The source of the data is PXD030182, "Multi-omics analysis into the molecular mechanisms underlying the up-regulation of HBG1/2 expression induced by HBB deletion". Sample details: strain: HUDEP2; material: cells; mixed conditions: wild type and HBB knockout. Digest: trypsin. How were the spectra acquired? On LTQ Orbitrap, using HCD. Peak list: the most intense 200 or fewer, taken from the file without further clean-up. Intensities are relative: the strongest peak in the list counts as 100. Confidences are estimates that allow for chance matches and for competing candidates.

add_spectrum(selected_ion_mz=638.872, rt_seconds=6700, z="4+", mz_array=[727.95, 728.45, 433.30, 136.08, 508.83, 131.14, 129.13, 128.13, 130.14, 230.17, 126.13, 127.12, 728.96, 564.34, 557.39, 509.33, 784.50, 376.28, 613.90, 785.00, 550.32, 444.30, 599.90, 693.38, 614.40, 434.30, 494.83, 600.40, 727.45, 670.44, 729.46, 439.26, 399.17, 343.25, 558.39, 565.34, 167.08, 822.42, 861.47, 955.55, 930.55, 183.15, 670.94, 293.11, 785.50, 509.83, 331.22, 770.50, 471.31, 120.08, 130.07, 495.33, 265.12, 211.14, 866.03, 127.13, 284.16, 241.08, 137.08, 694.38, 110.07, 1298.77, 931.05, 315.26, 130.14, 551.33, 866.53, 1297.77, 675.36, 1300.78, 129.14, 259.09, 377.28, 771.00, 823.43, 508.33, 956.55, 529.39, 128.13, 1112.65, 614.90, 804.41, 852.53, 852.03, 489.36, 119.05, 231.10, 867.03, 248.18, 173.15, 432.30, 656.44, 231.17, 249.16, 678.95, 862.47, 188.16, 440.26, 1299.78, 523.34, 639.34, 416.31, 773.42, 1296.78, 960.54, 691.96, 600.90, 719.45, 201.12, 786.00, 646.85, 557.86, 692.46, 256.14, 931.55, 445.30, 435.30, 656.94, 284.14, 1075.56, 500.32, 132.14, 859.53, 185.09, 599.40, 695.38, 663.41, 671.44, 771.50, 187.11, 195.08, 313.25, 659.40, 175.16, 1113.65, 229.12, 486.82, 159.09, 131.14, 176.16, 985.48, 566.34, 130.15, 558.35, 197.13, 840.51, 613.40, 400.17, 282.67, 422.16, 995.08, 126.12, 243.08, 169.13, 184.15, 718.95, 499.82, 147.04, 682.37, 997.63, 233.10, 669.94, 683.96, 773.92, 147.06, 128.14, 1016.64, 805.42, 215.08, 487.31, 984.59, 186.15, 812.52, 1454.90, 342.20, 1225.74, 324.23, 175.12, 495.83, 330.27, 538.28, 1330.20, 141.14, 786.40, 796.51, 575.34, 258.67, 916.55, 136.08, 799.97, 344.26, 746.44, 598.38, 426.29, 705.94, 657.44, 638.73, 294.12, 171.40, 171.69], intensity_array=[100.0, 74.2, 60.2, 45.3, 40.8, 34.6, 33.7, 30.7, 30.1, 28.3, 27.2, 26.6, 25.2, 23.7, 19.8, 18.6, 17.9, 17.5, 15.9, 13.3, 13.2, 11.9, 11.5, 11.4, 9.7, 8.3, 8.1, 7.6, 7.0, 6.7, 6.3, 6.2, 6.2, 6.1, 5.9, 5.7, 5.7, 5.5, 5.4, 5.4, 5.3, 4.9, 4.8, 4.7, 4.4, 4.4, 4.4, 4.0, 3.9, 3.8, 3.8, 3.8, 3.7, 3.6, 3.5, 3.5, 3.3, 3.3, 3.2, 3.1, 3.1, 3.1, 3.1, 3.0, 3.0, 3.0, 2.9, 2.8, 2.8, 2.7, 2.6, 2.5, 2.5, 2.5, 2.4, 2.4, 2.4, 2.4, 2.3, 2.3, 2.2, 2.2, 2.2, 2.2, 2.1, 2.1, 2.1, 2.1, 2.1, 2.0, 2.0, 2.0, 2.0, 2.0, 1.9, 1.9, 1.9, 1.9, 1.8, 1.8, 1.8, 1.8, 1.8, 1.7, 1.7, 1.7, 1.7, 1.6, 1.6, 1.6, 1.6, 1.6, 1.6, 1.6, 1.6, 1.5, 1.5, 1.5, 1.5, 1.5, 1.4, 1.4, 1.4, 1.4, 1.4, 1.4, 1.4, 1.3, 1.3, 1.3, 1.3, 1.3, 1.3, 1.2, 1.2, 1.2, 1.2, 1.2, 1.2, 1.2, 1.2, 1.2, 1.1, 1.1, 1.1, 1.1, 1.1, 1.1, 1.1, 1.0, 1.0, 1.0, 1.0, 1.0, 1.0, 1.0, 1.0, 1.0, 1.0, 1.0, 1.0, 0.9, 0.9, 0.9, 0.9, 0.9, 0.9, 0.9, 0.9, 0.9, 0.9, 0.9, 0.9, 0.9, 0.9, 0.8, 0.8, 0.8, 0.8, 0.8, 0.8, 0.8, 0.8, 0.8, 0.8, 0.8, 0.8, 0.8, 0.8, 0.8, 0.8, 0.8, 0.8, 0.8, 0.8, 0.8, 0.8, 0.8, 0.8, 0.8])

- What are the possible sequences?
  [TMT6plex]-LQSTK[TMT6plex]PIIDLYEEMGK[TMT6plex]
Est. probability: 99%
Close rivals: -

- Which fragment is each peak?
  126.12 -> tag reporter, 126.13 -> tag reporter, 127.12 -> tag reporter, 127.13 -> tag reporter, 128.13 -> tag reporter, 128.13 -> tag reporter, 128.14 -> tag reporter, 129.13 -> tag reporter, 129.14 -> tag reporter, 130.14 -> tag reporter, 130.14 -> tag reporter, 130.15 -> tag reporter, 131.14 -> tag reporter, 131.14 -> tag reporter, 132.14 -> tag reporter 13C, 136.08 -> immonium Y, 137.08 -> immonium Y 13C, 183.15 -> int PI-CO, 184.15 -> int PI-CO 13C, 201.12 -> int ID-CO, 211.14 -> int PI, 229.12 -> int ID, 230.17 -> intact tag, 231.10 -> int EE-CO, 231.17 -> intact tag 13C, 241.08 -> int EE-H2O, 259.09 -> int EE, 265.12 -> int YE-CO, 282.67 -> y3++, 293.11 -> int YE, 294.12 -> int YE 13C, 315.26 -> a1, 324.23 -> int PII, 342.20 -> int IID, 343.25 -> b1, 344.26 -> b1 13C, 376.28 -> y1, 377.28 -> y1 13C, 422.16 -> int YEE, 433.30 -> y2, 434.30 -> y2 13C, 435.30 -> y2 13C2, 439.26 -> int PIID, 440.26 -> int PIID 13C, 471.31 -> b2, 499.82 -> b5-H2O++, 508.83 -> b5++, 509.33 -> b5++ 13C, 509.83 -> b5++ 13C2, 558.35 -> b3, 564.34 -> y3, 565.34 -> y3 13C, 566.34 -> y3 13C2, 613.90 -> b7++, 614.40 -> b7++ 13C, 614.90 -> b7++ 13C2, 659.40 -> b4, 670.44 -> b8++, 670.94 -> b8++ 13C, 671.44 -> b8++ 13C2, 675.36 -> y4-H2O, 693.38 -> y4, 694.38 -> y4 13C, 695.38 -> y4 13C2, 718.95 -> b9-H2O++, 719.45 -> b9-NH3++, 727.95 -> b9++, 728.45 -> b9++ 13C, 728.96 -> b9++ 13C2, 729.46 -> b9++ 13C3, 784.50 -> b10++, 785.00 -> b10++ 13C, 785.50 -> b10++ 13C2, 786.00 -> b10++ 13C3, 804.41 -> y5-H2O, 805.42 -> y5-H2O 13C, 822.42 -> y5, 823.43 -> y5 13C, 866.03 -> b11++, 866.53 -> b11++ 13C, 867.03 -> b11++ 13C2, 930.55 -> b12++, 931.05 -> b12++ 13C, 931.55 -> b12++ 13C2, 985.48 -> y6, 995.08 -> b13++, 1016.64 -> b5, 1454.90 -> b9